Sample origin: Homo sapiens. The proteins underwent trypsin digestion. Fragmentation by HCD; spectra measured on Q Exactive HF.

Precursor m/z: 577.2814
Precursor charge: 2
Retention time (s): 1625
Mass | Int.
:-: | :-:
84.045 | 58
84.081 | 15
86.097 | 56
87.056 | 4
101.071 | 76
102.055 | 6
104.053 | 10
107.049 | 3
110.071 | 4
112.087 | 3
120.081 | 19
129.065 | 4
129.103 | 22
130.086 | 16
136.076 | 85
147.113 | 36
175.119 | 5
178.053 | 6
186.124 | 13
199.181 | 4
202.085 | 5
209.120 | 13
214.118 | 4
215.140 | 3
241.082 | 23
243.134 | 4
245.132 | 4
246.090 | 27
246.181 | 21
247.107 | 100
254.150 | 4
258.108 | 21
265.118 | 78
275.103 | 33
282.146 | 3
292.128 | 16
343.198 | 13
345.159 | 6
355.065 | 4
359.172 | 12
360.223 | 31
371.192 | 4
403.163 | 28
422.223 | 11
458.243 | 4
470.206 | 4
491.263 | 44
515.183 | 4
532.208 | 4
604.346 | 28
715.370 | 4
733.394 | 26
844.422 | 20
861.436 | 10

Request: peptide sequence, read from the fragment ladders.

Precursor m/z 577.2814 at 2+ works out to 1152.548 Da neutral mass.

y ladder from the C-terminus, baseline water + proton = 19.018:
y1 147.113: +128.095 = K
y2 246.181: +99.068 = V
y3 360.223: +114.042 = N
y4 491.263: +131.040 = M
y5 604.346: +113.083 = L/I
y6 733.394: +129.048 = E
y7 861.436: +128.042 = Q
Whole peptide (MH+) minus the last y ion: 292.12 = a gap that could be E + Y

From these steps alone: [292.12 Da]QELMNVK. L stands for leucine or isoleucine, which have the same mass.

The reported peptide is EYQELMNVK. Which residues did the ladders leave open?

- EY: calculated 292.106, observed 292.12
Total: 1152.549 Da calculated, 1152.548 Da from the precursor.

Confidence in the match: 99%
Peak annotations:
147.113: y1
246.181: y2
360.223: y3
491.263: y4
604.346: y5
733.394: y6
861.436: y7
129.103: y1-H2O
130.086: y1-NH3
343.198: y3-NH3
715.370: y6-H2O
844.422: y7-NH3
422.223: y7-H2O 2+
275.103: b2-H2O
403.163: b3-H2O
532.208: b4-H2O
102.055: a1
265.118: a2
186.124: int. NV-CO
214.118: int. NV
215.140: int. EL-CO
243.134: int. EL
245.132: int. LM
246.090: int. MN
258.108: int. QE
292.128: int. YQ
345.159: int. MNV
359.172: int. LMN
371.192: int. QEL
458.243: int. LMNV
84.045: immonium E-H2O
84.081: immonium K-NH3
86.097: immonium L/I
87.056: immonium N
101.071: immonium Q
104.053: immonium M
136.076: immonium Y